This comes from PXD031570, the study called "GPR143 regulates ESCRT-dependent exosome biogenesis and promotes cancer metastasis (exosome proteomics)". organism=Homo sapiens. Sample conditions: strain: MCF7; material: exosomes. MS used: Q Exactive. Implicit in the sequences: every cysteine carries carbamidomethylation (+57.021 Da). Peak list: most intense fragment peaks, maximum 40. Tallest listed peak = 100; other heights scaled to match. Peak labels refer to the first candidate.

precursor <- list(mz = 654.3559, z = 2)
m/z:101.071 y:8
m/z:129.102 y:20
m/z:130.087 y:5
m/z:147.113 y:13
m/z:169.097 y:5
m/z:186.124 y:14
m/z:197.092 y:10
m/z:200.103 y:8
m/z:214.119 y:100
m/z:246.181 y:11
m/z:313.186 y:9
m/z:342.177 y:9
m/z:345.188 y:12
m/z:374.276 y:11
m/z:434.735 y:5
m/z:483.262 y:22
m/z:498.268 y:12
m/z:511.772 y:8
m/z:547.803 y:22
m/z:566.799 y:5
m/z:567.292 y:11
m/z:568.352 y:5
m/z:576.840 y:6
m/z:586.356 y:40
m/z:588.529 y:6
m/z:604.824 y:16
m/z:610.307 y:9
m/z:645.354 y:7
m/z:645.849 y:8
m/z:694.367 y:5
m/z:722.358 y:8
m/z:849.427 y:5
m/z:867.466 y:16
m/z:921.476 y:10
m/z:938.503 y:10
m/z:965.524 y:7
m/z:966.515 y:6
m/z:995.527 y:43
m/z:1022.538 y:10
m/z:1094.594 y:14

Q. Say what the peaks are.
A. 147.113 (y1) | 246.181 (y2) | 867.466 (y7) | 966.515 (y8) | 1094.594 (y9) | 547.803 (y9²⁺) | 342.177 (b3) | 129.102 (y1-H2O) | 130.087 (y1-NH3) | 849.427 (y7-H2O) | 567.292 (y10-H2O²⁺) | 645.354 (parent-H2O²⁺) | 645.849 (parent-NH3²⁺) | 101.071 (imm. Q)

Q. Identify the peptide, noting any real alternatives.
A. RGQVS[+79.9663]LILDVK
Assignment confidence: 0.99

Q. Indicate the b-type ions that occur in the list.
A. b3.

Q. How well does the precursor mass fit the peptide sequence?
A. The error is -2.9 ppm, given a calculated m/z of 654.3578.

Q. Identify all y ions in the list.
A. y1, y2, y7, y8 and y9.